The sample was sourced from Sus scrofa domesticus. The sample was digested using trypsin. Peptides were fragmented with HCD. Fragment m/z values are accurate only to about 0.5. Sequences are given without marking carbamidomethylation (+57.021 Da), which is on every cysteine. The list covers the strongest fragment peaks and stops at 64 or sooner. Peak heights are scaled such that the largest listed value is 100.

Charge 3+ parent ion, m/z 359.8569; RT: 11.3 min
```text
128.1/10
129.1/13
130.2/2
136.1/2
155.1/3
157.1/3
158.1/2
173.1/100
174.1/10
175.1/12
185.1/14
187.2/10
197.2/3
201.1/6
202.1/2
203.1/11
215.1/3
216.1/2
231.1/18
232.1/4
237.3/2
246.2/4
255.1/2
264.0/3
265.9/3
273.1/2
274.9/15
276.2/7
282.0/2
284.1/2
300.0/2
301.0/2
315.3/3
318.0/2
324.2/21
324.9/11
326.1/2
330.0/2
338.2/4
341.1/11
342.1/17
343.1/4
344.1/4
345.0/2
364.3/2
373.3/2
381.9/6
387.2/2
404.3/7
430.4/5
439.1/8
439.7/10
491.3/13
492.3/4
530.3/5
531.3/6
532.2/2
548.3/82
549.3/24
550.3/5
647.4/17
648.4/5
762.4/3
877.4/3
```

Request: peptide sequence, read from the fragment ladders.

The 3+ precursor at m/z 359.8569 corresponds to a neutral mass of 1076.549 Da.

y series, read from the C-terminus, starting from water plus a proton (19.018):
y1 175.1: +156.1 = R
y2 276.2: +101.1 = T
y3 404.3: +128.1 = K/Q
y4 491.3: +87.0 = S
y5 548.3: +57.0 = G
y6 647.4: +99.1 = V
y7 762.4: +115.0 = D
y8 877.4: +115.0 = D
Mass difference, last y ion to MH+: 200.2 = a gap (could be A + E, or L/I + S, or T + V, in either order)

b series, read from the N-terminus, beginning at a proton (1.007):
b2 201.1: +200.1 = a gap (could be A + E, or L/I + S, or T + V, in either order)
b? 530.3: +329.2 = an open gap

Result: [gap 200.1]DDVGS(K/Q)TR, incomplete where a mass is shown.

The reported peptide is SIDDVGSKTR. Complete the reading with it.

200.1 Da is SI, whose residues add up to 200.116.
Its calculated mass is 1076.546 Da, and the precursor gives 1076.549.

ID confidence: confident
Labelled peaks:
157.1	y1-H2O
173.1	a2
175.1	y1
201.1	b2
203.1	y3²⁺
274.9	y5²⁺
276.2	y2
324.2	y6²⁺
381.9	y7²⁺
387.2	y3-NH3
404.3	y3
439.1	y8²⁺
491.3	y4
492.3	y4 M+1
530.3	b5
531.3	y5-NH3
532.2	y5-NH3 M+1
548.3	y5
549.3	y5 M+1
647.4	y6
648.4	y6 M+1
762.4	y7
877.4	y8